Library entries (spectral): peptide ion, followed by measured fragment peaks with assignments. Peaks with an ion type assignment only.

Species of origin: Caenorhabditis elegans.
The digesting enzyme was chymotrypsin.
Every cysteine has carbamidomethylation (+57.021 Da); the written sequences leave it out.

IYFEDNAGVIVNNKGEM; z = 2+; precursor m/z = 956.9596
228.135  92 [internal AGV]
249.160  999 [a2]
270.182  199 [internal GVI]
277.155  684 [b2]
327.202  128 [internal IVN]
341.110  287 [internal EDN-H2O]
342.178  139 [internal NAGV]
357.189  130 [internal NNK]
359.121  146 [internal EDN]
392.147  162 [internal FED]
429.210  96 [internal NKGE]
440.181  178 [internal YFE]
464.218  486 [y4]
553.263  98 [b4]
578.263  252 [y5]
692.305  520 [y6]
791.374  309 [y7]
904.458  253 [y8]
1043.526  98 [y10-NH3]
1060.548  165 [y10]
1245.627  112 [y12]
Estimated confidence: 0.99